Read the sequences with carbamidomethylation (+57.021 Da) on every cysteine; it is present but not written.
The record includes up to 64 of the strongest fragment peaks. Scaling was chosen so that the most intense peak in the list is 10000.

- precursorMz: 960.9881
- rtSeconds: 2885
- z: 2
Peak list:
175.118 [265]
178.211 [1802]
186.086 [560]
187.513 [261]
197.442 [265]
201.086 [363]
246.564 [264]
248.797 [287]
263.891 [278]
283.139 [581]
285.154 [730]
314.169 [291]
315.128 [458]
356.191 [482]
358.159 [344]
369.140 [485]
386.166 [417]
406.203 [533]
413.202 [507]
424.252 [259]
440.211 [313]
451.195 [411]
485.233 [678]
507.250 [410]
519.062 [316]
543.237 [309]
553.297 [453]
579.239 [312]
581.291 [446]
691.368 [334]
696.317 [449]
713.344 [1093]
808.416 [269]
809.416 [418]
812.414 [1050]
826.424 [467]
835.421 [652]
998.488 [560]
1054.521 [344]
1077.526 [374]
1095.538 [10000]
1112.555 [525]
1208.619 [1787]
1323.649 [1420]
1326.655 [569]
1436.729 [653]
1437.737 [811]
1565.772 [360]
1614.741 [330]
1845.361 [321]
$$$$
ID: VANAELDLPYGSALTSSGR, firm, 99%
Matched intensity: 70%
Bond coverage: 12 of 18
Source protein: Uncharacterized protein MSMEG_4692/MSMEI_4575 (MSMEG_4692, A0R1B5)
Position in protein: 9-27
Termini: one end was not made by the enzyme
Ions assigned: 175.12 (y1) | 186.09 (internal AN) | 201.09 (internal AE) | 285.15 (b3) | 314.17 (internal AEL) | 315.13 (internal NAE) | 356.19 (b4) | 358.16 (internal ELD) | 386.17 (internal ANAE) | 406.20 (y4) | 485.23 (b5) | 507.25 (y5) | 581.29 (b6-NH3) | 691.37 (y7) | 696.32 (b7-NH3) | 713.34 (b7) | 808.42 (b8-H2O) | 826.42 (b8) | 835.42 (y9) | 998.49 (y10) | 1077.53 (y11-H2O) | 1095.54 (y11) | 1208.62 (y12) | 1323.65 (y13) | 1436.73 (y14) | 1437.74 (y14 isotope) | 1565.77 (y15)

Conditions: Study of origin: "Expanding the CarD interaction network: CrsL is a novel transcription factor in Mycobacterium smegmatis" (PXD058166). The biological material was derived from Mycolicibacterium smegmatis. Proteins were cut into peptides with trypsin. Instrument = Orbitrap Fusion Lumos; fragmentation = HCD.